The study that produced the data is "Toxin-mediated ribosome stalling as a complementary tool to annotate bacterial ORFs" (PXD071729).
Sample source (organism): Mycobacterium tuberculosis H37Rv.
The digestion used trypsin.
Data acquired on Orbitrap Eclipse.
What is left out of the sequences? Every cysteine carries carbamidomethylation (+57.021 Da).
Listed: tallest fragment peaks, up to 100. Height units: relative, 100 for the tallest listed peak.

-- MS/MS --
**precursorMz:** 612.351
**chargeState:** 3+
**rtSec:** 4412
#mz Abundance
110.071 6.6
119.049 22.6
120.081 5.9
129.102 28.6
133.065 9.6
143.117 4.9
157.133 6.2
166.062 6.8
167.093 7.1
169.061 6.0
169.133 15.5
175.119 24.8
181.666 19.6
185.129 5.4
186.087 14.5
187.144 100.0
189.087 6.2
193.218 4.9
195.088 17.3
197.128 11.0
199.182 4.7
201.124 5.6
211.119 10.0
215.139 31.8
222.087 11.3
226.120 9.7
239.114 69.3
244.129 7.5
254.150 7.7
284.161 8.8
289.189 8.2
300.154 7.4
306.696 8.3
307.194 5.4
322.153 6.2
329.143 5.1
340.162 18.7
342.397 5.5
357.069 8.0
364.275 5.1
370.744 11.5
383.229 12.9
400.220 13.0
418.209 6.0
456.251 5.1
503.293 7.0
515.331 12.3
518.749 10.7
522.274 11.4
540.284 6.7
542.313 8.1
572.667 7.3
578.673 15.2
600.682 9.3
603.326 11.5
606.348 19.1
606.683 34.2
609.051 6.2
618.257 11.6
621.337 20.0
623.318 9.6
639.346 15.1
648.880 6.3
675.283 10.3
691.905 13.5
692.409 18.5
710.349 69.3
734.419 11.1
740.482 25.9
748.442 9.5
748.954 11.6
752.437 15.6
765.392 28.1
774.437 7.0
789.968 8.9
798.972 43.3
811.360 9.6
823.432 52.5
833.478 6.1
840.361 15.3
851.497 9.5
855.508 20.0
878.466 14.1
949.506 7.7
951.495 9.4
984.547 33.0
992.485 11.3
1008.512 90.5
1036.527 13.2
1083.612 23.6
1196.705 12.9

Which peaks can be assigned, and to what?
175.119 [y_1 +R]; 515.331 [y_5]; 306.696 [y_6++ +P]; 740.482 [y_7 +K]; 370.744 [y_7++]; 855.508 [y_8 +D]; 984.547 [y_9 +E]; 1083.612 [y_10 +V]; 542.313 [y_10++]; 1196.705 [y_11 +L]; 691.905 [y_13++ +SV]; 748.442 [y_14++ +L]; 798.972 [y_15++ +T]; 578.673 [y_16+++ +H]; 239.114 [b_2 +TH]; 340.162 [b_3 +T]; 540.284 [b_5 +LS]; 639.346 [b_6 +V]; 752.437 [b_7 +L]; 851.497 [b_8 +V]; 789.968 [y_15-H2O++]; 322.153 [b_3-H2O]; 522.274 [b_5-H2O]; 621.337 [b_6-H2O]; 734.419 [b_7-H2O]; 603.326 [b_11-H2O++]; 211.119 [a_2]; 606.348 [p-H2O+++]; 606.683 [p-NH3+++]; 254.150 [internal PGV]; 110.071 [imm. H]; 692.409 [y_13++ isotope]

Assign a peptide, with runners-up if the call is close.
THTLSVLVEDKPGVLAR
Conf.: 99%
Probable second peptide in the scan: TLGQISTEFAR, 2+, precursor 611.83. Ions: 215.139 [b_2]; 400.220 [b_4]; 623.318 [y_5]; 710.349 [y_6]; 823.432 [y_7]; 951.495 [y_8]; 1008.512 [y_9]